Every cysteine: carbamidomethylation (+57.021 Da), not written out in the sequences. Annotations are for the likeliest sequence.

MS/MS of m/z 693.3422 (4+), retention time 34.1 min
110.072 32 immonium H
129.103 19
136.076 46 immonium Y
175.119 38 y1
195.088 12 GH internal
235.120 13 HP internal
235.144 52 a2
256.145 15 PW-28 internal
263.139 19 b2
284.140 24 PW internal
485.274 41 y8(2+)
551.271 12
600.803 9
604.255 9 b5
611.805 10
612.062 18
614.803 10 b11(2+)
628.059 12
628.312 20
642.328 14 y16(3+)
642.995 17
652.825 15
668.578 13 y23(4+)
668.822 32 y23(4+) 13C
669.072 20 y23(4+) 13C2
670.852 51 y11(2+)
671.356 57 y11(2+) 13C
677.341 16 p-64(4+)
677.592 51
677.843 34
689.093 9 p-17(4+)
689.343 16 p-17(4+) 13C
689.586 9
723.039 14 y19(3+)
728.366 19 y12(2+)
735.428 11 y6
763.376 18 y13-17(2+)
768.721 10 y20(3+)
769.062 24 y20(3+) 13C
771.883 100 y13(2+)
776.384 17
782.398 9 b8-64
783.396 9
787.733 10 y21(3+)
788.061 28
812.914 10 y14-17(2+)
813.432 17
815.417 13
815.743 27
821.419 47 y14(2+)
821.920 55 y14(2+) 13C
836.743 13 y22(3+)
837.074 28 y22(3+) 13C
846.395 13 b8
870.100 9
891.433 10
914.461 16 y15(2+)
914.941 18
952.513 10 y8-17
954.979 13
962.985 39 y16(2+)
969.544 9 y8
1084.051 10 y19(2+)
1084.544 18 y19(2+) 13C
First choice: VYM[Oxidation]GHGGKPWVSDFSHPHYLAGRR (99%)
Molecular formula: C126H180N38O32S
Monoisotopic mass: 2769.3347 Da
Precursor error: +1.8 ppm
Matched intensity: 73%
Bond coverage: 14 of 23
Taxon: Homo sapiens
Observed mass: 2769.340 Da

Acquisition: Source organism: Homo sapiens. The proteins were cleaved with trypsin. The method of fragmentation was HCD.